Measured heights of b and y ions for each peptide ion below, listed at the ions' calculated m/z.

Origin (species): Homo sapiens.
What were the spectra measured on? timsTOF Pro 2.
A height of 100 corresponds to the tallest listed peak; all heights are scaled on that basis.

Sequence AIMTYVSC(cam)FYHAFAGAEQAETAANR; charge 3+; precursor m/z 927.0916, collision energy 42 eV
-----
* 417.2166:100 [b4]
* 1100.4974:99 [y20++]
* 1182.0292:95 [y21++]
* 732.3635:87 [y7]
* 1024.4557:87 [b18++]
* 532.2838:86 [y5]
* 661.3264:72 [y6]
* 316.1689:69 [b3]
* 360.1990:58 [y3]
* 495.2360:58 [y9++]
* 1050.9633:54 [y19++]
* 431.2361:53 [y4]
* 853.8977:53 [y16++]
* 860.3865:51 [b15++]
* 989.4647:49 [y9]
* 580.2800:46 [b5]
* 1188.5603:45 [y12]
* 1060.5018:41 [y10]
* 860.4221:38 [y8]
* 185.1284:37 [b2]
* 679.3484:37 [b6]
* 766.3804:33 [b7]
* 1232.5530:32 [y22++]
* 1117.5232:31 [y11]
* 1007.4472:17 [y18++]
* 722.8231:15 [b12++]
* 1444.6388:15 [b12]
* 1175.0194:14 [b21++]
* 1298.0732:14 [y23++]
* 1406.6659:14 [y14]
* 687.3045:13 [b11++]
* 1335.6288:13 [y13]
-----

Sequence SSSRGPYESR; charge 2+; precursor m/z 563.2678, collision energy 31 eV
-----
* 418.2045:100 [b4]
* 391.1936:86 [y3]
* 708.3311:86 [y6]
* 864.3846:80 [b8]
* 651.3097:68 [y5]
* 262.1510:68 [y2]
* 951.4166:48 [b9]
* 735.3420:47 [b7]
* 864.4323:29 [y7]
* 554.2569:20 [y4]
* 475.2259:19 [b5]
* 572.2787:8 [b6]
-----

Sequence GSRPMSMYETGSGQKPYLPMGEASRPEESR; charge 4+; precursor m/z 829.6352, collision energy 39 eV
-----
* 860.4221:100 [y7]
* 923.9595:76 [y16++]
* 985.9586:74 [b18++]
* 673.3119:72 [y12++]
* 624.7855:55 [y11++]
* 617.2889:46 [y5]
* 642.7710:46 [b12++]
* 811.3856:46 [y14++]
* 910.3910:46 [b8]
* 1193.0372:43 [b22++]
* 859.9120:42 [y15++]
* 301.1619:36 [b3]
* 520.2204:33 [b9++]
* 1469.6147:32 [b14]
* 391.1936:31 [y3]
* 466.2332:31 [y8++]
* 1197.5027:29 [b11]
* 1088.5262:28 [y20++]
* 455.6991:28 [b8++]
* 729.8539:27 [y13++]
* 1039.4336:25 [b9]
* 1034.4850:24 [b19++]
* 1284.5348:20 [b12]
* 1394.1393:19 [y25++]
* 1597.7097:10 [b15]
* 1016.4995:9 [y18++]
* 1458.7006:9 [y13]
* 262.1510:9 [y2]
* 570.7443:9 [b10++]
* 747.3276:9 [b7]
* 1139.0500:8 [y21++]
* 1341.5562:8 [b13]
-----

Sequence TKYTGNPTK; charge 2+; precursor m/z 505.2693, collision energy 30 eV
-----
* 345.2133:100 [y3]
* 393.2133:100 [b3]
* 617.3253:80 [y6]
* 665.3253:46 [b6]
* 780.3887:44 [y7]
* 516.2776:22 [y5]
-----